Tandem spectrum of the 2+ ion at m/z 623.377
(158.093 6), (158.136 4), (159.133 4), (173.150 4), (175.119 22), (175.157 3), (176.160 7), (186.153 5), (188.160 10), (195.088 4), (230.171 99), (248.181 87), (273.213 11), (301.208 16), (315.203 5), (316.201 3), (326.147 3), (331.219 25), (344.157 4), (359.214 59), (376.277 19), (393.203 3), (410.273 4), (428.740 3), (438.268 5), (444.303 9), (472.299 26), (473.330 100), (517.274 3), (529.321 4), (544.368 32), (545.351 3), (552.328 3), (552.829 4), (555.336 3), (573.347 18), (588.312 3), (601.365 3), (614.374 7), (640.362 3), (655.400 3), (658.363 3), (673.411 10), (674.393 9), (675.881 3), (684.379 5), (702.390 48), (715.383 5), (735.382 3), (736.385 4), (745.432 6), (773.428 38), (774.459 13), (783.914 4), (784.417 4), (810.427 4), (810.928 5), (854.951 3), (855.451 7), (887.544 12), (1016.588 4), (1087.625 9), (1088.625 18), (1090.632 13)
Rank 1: (+229.16)-ELTEAPK(+229.16)
Confidence: 0.99
Also possible: none
Molecular formula: C50[13C]8H98N10[15N]2O17
Theoretical neutral mass: 1244.7382 Da
Bonds covered: 6 of 6
Matched peaks: y2 at 473.330; tag ion at 230.171; b1 at 359.214; b4 at 702.390; b5 at 773.428; y3 at 544.368; b2 at 472.299; a1 at 331.219; y1 at 376.277; b3 at 573.347; y5 at 774.459; y6 at 887.544; y4 at 673.411; a2 at 444.303; a4 at 674.393; p-H2O^2 at 614.374; a5 at 745.432; b4-H2O at 684.379; b3-H2O at 555.336; a3 at 545.351; y4-H2O at 655.400

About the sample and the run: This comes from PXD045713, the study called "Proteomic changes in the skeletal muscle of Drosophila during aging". The biological source of the sample is Drosophila melanogaster. Digestion of the proteins employed trypsin. Spectra were acquired by HCD fragmentation; the instrument was Orbitrap Fusion.